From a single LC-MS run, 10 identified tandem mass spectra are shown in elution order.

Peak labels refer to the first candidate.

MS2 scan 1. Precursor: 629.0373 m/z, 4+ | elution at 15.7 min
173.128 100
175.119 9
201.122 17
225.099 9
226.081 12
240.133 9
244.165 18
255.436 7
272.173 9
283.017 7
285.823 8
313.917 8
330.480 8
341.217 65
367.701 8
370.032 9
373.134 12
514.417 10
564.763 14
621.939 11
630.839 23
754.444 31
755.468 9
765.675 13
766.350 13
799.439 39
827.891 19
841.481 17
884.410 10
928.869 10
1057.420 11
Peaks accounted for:
| m/z | ion |
|---|---|
| 244.165 | y2 |
| 341.217 | y3 |
| 754.444 | y7 |
| 841.481 | y8 |
| 201.122 | b2 |
| 928.869 | b16²⁺ |
| 173.128 | a2 |
| 225.099 | int. HS |
| 373.134 | int. ENE |
Best hit: SLENETPNKEEDC[+45.9877]HSPTSKPPK, good
Protein: Eukaryotic translation initiation factor 4B (EIF4B, A0A8P0SCF6)

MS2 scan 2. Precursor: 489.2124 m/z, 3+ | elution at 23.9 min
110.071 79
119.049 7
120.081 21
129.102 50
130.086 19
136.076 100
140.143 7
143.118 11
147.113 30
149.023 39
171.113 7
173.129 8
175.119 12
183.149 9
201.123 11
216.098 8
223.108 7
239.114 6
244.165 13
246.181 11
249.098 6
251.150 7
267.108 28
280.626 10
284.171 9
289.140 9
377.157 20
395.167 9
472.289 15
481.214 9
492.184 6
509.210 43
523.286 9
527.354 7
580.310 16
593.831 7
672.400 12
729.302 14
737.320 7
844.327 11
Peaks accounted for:
| m/z | ion |
|---|---|
| 147.113 | y1 |
| 246.181 | y2 |
| 523.286 | y5 |
| 580.310 | y6 |
| 729.302 | y7 |
| 844.327 | y8 |
| 267.108 | b2 |
| 395.167 | b3 |
| 509.210 | b4 |
| 737.320 | b6 |
| 129.102 | y1-H2O |
| 130.086 | y1-NH3 |
| 249.098 | b2-H2O |
| 377.157 | b3-H2O |
| 492.184 | b4-NH3 |
| 239.114 | a2 |
| 481.214 | a4 |
| 110.071 | immonium H |
| 136.076 | immonium Y |
Best hit: HEQNIDC[+45.9877]GGGYVK, good
Protein: Calreticulin (CALR, A0A8C0P5H0)

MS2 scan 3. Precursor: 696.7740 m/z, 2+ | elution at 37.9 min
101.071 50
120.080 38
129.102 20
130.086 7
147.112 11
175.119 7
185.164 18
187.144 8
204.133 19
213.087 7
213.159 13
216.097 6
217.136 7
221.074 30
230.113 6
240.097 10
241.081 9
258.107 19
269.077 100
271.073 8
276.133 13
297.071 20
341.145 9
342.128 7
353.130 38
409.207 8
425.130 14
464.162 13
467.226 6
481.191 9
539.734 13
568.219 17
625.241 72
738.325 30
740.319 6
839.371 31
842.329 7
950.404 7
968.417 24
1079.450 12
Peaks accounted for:
| m/z | ion |
|---|---|
| 147.112 | y1 |
| 204.133 | y2 |
| 353.130 | y3 |
| 481.191 | y4 |
| 568.219 | y5 |
| 625.241 | y6 |
| 738.325 | y7 |
| 839.371 | y8 |
| 968.417 | y9 |
| 297.071 | b2 |
| 425.130 | b3 |
| 129.102 | y1-H2O |
| 130.086 | y1-NH3 |
| 464.162 | y4-NH3 |
| 950.404 | y9-H2O |
| 1079.450 | y10-NH3 |
| 539.734 | y10-H2O²⁺ |
| 269.077 | a2 |
| 216.097 | int. SQ |
| 230.113 | int. QE-CO |
| 240.097 | int. QE-H2O |
| 258.107 | int. QE |
| 276.133 | int. FQ |
| 101.071 | immonium Q |
| 120.080 | immonium F |
Best hit: C[+45.9877]FQETIGSQC[+45.9877]GK, good

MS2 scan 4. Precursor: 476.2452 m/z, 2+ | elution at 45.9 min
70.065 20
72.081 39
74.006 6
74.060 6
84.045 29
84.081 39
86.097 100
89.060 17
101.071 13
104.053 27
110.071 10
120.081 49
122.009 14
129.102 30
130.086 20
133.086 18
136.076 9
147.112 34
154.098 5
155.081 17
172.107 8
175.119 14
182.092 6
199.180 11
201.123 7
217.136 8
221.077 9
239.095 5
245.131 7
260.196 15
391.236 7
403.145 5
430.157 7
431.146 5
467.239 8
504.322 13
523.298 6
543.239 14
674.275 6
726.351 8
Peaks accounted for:
| m/z | ion |
|---|---|
| 147.112 | y1 |
| 260.196 | y2 |
| 391.236 | y3 |
| 504.322 | y4 |
| 129.102 | y1-H2O |
| 130.086 | y1-NH3 |
| 182.092 | b2-H2O |
| 430.157 | b4-H2O |
| 431.146 | b4-NH3 |
| 543.239 | b5-H2O |
| 674.275 | b6-H2O |
| 101.071 | a1 |
| 172.107 | a2 |
| 467.239 | parent-H2O²⁺ |
| 217.136 | int. LM-CO |
| 245.131 | int. LM |
| 72.081 | immonium V |
| 84.045 | immonium Q-NH3 |
| 84.081 | immonium K-NH3 |
| 86.097 | immonium L/I |
| 104.053 | immonium M |
Best hit: QAC[+45.9877]VLMIK, good
Protein: Myosin-9 (MYH9, Q258K2)

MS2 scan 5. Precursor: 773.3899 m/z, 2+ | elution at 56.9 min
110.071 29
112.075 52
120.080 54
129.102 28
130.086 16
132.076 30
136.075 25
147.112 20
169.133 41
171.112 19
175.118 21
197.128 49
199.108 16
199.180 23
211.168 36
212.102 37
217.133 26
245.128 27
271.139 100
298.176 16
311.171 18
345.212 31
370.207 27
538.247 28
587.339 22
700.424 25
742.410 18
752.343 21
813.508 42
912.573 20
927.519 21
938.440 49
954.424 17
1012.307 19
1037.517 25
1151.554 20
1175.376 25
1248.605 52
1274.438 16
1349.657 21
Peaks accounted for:
| m/z | ion |
|---|---|
| 175.118 | y1 |
| 538.247 | y4 |
| 752.343 | y6 |
| 938.440 | y8 |
| 1037.517 | y9 |
| 1151.554 | y10 |
| 1248.605 | y11 |
| 1349.657 | y12 |
| 197.128 | b2 |
| 298.176 | b3 |
| 169.133 | a2 |
| 311.171 | int. PNV |
Best hit: VPTPNVSVVDLTC[+45.9877]R, good

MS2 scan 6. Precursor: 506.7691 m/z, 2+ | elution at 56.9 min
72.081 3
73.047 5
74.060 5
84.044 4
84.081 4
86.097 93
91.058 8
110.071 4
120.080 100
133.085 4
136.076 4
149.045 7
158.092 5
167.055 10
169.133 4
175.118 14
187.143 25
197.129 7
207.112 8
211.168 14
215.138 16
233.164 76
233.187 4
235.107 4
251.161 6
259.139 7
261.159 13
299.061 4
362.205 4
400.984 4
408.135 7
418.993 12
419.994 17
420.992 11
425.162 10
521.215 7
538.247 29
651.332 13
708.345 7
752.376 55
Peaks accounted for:
| m/z | ion |
|---|---|
| 175.118 | y1 |
| 425.162 | y3 |
| 538.247 | y4 |
| 651.332 | y5 |
| 752.376 | y6 |
| 261.159 | b2 |
| 362.205 | b3 |
| 158.092 | y1-NH3 |
| 259.139 | y2-NH3 |
| 408.135 | y3-NH3 |
| 521.215 | y4-NH3 |
| 233.164 | a2 |
| 187.143 | int. IT-CO |
| 197.129 | int. IT-H2O |
| 215.138 | int. IT |
| 74.060 | immonium T |
| 86.097 | immonium L/I |
| 120.080 | immonium F |
Best hit: FITILC[+45.9877]TR, good

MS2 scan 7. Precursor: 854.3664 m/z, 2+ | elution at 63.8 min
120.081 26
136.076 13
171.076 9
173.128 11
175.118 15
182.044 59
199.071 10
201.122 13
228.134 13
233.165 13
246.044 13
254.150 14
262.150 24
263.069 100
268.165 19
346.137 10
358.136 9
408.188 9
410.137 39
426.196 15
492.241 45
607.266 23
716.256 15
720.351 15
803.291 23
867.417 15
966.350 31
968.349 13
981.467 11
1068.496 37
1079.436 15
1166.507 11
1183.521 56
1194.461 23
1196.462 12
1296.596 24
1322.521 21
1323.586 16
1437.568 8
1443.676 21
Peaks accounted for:
| m/z | ion |
|---|---|
| 716.256 | y6 |
| 803.291 | y7 |
| 966.350 | y8 |
| 1079.436 | y9 |
| 1194.461 | y10 |
| 1322.521 | y12 |
| 254.150 | b3-H2O |
| 426.196 | b5-NH3 |
| 358.136 | int. NGAD |
| 136.076 | immonium Y |
Best hit: ASLNGADIYSGC[+45.9877]C[+45.9877]TLK, good
Protein: Heteroous nuclear ribonucleoprotein L (HNRNPL, A0A8C0S671)
Probable co-eluting peptide: DM(+15.99)FLDSNFLDTESR, 2+, precursor 853.37. Ions: y1 175.118, y2 262.150, b2 263.069, b3 410.137, y4 492.241, y5 607.266, y6 720.351, y7 867.417, y9 1068.496, y10 1183.521, y11 1296.596, y12 1443.676

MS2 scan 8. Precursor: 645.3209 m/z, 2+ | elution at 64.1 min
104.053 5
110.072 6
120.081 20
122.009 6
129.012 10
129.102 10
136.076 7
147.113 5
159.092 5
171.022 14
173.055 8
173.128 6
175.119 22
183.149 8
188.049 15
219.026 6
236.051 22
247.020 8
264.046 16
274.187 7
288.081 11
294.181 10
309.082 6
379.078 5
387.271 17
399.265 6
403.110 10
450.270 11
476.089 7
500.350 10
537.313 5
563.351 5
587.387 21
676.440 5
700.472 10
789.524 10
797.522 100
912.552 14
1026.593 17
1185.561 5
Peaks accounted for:
| m/z | ion |
|---|---|
| 175.119 | y1 |
| 274.187 | y2 |
| 387.271 | y3 |
| 500.350 | y4 |
| 587.387 | y5 |
| 700.472 | y6 |
| 797.522 | y7 |
| 399.265 | y7²⁺ |
| 912.552 | y8 |
| 1026.593 | y9 |
| 264.046 | b2 |
| 247.020 | b2-NH3 |
| 476.089 | b4-NH3 |
| 236.051 | a2 |
Best hit: NC[+45.9877]NDPLSILVR, good

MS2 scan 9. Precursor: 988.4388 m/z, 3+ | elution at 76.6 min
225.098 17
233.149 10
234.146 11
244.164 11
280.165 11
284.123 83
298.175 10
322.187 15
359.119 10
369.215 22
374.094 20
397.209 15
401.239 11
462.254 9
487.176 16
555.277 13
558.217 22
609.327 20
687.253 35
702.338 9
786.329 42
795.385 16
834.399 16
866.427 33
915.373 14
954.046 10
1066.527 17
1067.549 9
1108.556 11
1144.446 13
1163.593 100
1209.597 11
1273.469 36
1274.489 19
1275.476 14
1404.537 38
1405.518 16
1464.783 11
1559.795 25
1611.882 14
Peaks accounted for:
| m/z | ion |
|---|---|
| 234.146 | y2 |
| 462.254 | y4 |
| 609.327 | y5 |
| 795.385 | y7 |
| 866.427 | y8 |
| 1066.527 | y10 |
| 1163.593 | y11 |
| 1559.795 | y15 |
| 225.098 | b2 |
| 374.094 | b3 |
| 487.176 | b4 |
| 558.217 | b5 |
| 687.253 | b6 |
| 786.329 | b7 |
| 915.373 | b8 |
| 1144.446 | b10 |
| 1273.469 | b11 |
| 1404.537 | b12 |
| 280.165 | int. LPS-H2O |
| 284.123 | int. PAD |
| 298.175 | int. LPS |
| 359.119 | int. END |
| 369.215 | int. PSLA |
| 397.209 | int. PADL |
| 555.277 | int. PSLAAD |
Best hit: SHC[+45.9877]IAEVENDEMPADLPSLAADFVESK, good
Protein: Albumin (ALB, P02768)

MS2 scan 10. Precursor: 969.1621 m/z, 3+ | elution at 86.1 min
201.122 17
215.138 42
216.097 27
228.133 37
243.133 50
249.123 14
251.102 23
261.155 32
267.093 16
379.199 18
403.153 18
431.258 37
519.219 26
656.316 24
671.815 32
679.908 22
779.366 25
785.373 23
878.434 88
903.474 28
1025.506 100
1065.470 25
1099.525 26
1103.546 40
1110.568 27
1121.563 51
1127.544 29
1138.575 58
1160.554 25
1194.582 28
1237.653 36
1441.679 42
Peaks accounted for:
| m/z | ion |
|---|---|
| 261.155 | y2 |
| 431.258 | y4 |
| 878.434 | y8 |
| 1025.506 | y9 |
| 1138.575 | y10 |
| 1237.653 | y11 |
| 243.133 | b2 |
| 1127.544 | b10 |
| 671.815 | b12²⁺ |
| 1441.679 | b13 |
| 785.373 | b14²⁺ |
| 1121.563 | y10-NH3 |
| 215.138 | a2 |
| 201.122 | int. IS |
| 216.097 | int. SQ |
| 228.133 | int. QV |
Best hit: LELDFDSHGISQVQVVLFGFQDAVNK, good
Bonds covered: 11 of 25
Protein: mitogen-activated protein kinase kinase kinase (MAP3K5, A0A8C0M897)

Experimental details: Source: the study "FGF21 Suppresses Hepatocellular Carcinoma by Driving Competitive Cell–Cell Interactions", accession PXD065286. Taxon: Canis lupus familiaris. The proteins underwent trypsin digestion. Which instrument? Q Exactive.